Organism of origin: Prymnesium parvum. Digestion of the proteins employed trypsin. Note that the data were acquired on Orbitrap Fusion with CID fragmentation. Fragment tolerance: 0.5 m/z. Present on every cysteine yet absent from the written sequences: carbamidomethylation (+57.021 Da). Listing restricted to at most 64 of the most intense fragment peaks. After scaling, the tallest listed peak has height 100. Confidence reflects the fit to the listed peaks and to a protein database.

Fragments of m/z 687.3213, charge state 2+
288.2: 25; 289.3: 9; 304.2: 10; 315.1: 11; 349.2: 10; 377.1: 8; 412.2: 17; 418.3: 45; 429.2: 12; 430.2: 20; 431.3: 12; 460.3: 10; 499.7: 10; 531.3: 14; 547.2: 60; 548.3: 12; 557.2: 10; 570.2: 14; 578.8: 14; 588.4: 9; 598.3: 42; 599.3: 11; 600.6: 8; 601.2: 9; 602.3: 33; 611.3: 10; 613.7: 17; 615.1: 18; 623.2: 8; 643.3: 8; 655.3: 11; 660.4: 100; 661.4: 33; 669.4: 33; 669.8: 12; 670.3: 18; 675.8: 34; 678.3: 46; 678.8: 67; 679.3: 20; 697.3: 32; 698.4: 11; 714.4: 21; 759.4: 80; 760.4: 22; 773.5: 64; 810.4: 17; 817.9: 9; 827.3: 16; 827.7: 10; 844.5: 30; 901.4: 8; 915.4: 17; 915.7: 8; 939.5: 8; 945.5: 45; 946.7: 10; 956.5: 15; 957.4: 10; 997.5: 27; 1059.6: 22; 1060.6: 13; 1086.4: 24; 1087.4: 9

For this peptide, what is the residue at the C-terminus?
The residue is arginine (R).

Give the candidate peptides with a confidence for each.
GDAANWVLENER
How sure: high

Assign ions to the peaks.
304.2 (y2), 418.3 (y3), 547.2 (y4), 660.4 (y5), 759.4 (y6), 945.5 (y7), 1059.6 (y8), 315.1 (b4), 429.2 (b5), 714.4 (b7), 827.3 (b8), 956.5 (b9), 412.2 (b5-NH3), 697.3 (b7-NH3), 810.4 (b8-NH3), 939.5 (b9-NH3), 678.8 (prec-H2O^2), 548.3 (y4 isotope), 661.4 (y5 isotope), 698.4 (b7-NH3 isotope), 760.4 (y6 isotope), 957.4 (b9 isotope), 1060.6 (y8 isotope)

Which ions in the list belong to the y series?
y2, y3, y4, y5, y6, y7 and y8.

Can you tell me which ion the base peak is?
m/z: 660.4 | Ion: y5 | Description: the last 5 residues (LENER), charge 1+